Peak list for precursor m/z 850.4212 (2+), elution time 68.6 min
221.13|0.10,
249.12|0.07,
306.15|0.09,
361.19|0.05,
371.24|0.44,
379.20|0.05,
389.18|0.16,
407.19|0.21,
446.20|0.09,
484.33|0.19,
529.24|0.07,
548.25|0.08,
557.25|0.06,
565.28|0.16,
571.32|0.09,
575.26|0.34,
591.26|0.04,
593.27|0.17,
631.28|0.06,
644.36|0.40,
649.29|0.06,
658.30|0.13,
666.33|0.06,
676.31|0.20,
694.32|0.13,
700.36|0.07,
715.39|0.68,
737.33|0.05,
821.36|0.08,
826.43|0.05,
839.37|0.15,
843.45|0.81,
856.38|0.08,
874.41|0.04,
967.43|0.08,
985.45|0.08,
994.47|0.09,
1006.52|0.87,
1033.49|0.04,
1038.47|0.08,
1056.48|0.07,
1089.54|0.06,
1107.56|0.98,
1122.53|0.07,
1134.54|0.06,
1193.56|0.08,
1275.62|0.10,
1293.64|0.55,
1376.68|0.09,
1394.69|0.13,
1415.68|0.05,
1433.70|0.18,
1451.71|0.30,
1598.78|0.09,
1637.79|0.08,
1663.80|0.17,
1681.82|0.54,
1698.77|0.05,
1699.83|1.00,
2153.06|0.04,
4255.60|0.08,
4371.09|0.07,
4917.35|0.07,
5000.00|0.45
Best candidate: TFGTWTYQAC(cam)IPVR
Match confidence: 80%
Alternatives: TFGTWTYQAC(cam)LPVR 15%
Measured neutral mass: 1698.828 Da
Peak labels, taking the likeliest candidate: 221.13: a2 | 249.12: b2 | 306.15: b3 | 371.24: y3 | 379.20: a4 | 389.18: b4-H2O | 407.19: b4 | 446.20: internal GTWT | 484.33: y4 | 565.28: a5 | 575.26: b5-H2O | 593.27: b5 | 644.36: y5 | 666.33: a6 | 676.31: b6-H2O | 694.32: b6 | 715.39: y6 | 826.43: y7-NH3 | 839.37: b7-H2O | 843.45: y7 | 967.43: b8-H2O | 985.45: b8 | 1006.52: y8 | 1038.47: b9-H2O | 1056.48: b9 | 1089.54: y9-H2O | 1107.56: y9 | 1275.62: y10-H2O | 1293.64: y10 | 1376.68: y11-H2O | 1394.69: y11 | 1433.70: y12-H2O | 1451.71: y12 | 1598.78: y13 | 1699.83: prec

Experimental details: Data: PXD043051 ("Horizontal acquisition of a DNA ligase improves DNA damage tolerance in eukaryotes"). Sample: Adineta vaga. Conditions of this sample: material: whole animal soluble protein extract. Digestion was done with trypsin. Acquisition instrument: timsTOF Pro.